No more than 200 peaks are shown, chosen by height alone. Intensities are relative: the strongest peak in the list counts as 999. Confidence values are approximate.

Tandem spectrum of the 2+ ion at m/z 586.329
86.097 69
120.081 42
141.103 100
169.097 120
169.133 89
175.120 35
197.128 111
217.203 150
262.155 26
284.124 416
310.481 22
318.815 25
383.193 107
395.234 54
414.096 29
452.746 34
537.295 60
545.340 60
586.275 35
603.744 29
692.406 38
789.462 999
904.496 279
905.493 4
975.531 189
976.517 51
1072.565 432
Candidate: VPADPFAIVSR, probability 0.99
Intensity explained: 89%
Protein match: Angiomotin (AMOT, Q4VCS5)
Position in protein: 423-433
Taxon: Homo sapiens
Explained peaks:
y(1)+ +R 175.12
y(2)+ +S 262.16
y(5)+ +AIV 545.34
y(6)+ +F 692.41
y(7)+ +P 789.46
y(7)++ 395.23
y(8)+ +D 904.50
y(8)++ 452.75
y(9)+ +A 975.53
y(10)+ +P 1072.57
b(2)+ +VP 197.13
b(4)+ +AD 383.19
a(2)+ 169.13
int(PA-CO) 141.10
int(PA) 169.10
int(PAD) 284.12
imm L/I 86.10
imm F 120.08
y(8)+ isotope 905.49

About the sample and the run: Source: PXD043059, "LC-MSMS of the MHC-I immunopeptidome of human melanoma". Sample organism: Homo sapiens. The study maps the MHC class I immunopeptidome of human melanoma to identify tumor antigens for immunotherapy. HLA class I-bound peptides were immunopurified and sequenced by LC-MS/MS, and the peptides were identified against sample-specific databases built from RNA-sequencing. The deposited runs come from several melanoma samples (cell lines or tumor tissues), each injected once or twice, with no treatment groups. Peptides analyzed as is, no protease digest. Acquired on orbitrap.